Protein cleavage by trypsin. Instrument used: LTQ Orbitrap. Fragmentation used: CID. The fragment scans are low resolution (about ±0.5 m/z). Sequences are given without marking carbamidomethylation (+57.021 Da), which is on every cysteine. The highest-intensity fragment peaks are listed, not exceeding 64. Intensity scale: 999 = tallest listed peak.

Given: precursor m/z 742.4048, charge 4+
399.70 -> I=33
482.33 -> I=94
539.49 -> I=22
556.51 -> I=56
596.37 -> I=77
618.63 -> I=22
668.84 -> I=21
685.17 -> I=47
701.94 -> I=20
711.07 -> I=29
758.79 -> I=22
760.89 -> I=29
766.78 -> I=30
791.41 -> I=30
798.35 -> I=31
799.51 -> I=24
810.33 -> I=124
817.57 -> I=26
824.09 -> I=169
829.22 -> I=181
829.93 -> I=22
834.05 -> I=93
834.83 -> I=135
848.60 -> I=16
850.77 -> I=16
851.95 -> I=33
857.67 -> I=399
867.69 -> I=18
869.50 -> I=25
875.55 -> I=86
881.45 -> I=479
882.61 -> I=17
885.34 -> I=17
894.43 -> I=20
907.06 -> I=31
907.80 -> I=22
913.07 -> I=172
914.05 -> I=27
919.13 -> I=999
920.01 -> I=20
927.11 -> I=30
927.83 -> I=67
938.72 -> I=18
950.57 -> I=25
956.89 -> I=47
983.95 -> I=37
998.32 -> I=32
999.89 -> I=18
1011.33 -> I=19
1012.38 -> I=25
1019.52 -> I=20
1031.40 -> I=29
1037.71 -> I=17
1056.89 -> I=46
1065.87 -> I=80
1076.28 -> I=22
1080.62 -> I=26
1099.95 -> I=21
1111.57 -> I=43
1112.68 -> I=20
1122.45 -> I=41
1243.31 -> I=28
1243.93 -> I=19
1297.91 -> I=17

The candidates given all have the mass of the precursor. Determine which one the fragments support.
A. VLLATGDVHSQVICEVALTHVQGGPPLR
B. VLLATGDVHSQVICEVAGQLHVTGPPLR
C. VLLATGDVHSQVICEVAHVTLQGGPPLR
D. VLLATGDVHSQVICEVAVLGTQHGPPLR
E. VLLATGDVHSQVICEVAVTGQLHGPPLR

C, sequence VLLATGDVHSQVICEVAHVTLQGGPPLR.

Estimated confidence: confident
Explained peaks: 482.33 (y4) | 596.37 (y6) | 810.33 (b23^3) | 817.57 (y15^2) | 824.09 (y23^3) | 829.22 (b24^3) | 857.67 (y24^3) | 875.55 (y25-18^3 or y25-17^3) | 881.45 (y25^3) | 913.07 (y26-18^3) | 919.13 (y26^3) | 1019.52 (y10-18) | 1243.31 (b24^2)